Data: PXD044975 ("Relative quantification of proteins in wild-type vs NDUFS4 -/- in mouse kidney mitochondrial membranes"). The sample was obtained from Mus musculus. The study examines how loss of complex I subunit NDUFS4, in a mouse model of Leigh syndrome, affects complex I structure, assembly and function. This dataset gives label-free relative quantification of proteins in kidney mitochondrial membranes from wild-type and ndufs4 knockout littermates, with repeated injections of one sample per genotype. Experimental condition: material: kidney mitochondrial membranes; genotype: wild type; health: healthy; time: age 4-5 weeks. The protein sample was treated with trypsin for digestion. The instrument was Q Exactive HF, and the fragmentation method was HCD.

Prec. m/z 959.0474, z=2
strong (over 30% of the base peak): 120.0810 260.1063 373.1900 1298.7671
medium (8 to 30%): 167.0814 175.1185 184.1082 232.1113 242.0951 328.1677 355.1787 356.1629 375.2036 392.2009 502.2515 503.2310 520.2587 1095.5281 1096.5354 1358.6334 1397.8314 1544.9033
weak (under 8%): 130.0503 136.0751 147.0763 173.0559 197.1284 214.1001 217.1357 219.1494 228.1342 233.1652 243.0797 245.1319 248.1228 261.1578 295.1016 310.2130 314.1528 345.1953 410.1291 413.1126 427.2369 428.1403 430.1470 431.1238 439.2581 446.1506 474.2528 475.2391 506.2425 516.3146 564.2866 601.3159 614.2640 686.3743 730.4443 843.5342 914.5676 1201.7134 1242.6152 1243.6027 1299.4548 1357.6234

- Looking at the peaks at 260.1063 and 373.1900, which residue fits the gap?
  The observed gap, 113.0837, agrees with the residue mass of leucine or isoleucine (L/I), 113.0841.

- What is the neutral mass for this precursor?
  1916.080 Da, obtained as 2 × (m/z − 1.00728).

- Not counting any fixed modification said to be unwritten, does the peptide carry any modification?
  No reportable modification.

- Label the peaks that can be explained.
  - y1 +R, 175.1185
- y4 +VLE, 516.3146
- y6 +LT, 730.4443
- y7 +L, 843.5342
- y8 +A, 914.5676
- y11 +SSI, 1201.7134
- y12 +P, 1298.7671
- y13 +V, 1397.8314
- y14 +F, 1544.9033
- b2 +QM, 260.1063
- b3 +I, 373.1900
- b4 +F, 520.2587
- b2-H2O, 242.0951
- b2-NH3, 243.0797
- b3-H2O, 355.1787
- b3-NH3, 356.1629
- b4-H2O, 502.2515
- b4-NH3, 503.2310
- b5-H2O, 601.3159
- a2, 232.1113
- a3, 345.1953
- int VP, 197.1284
- int MI-CO, 217.1357
- int IF-CO, 233.1652
- int MI, 245.1319
- int IF, 261.1578
- int MIF, 392.2009
- imm. F, 120.0810

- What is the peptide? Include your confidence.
  QMIFVPSSIALLTVLER [0.99]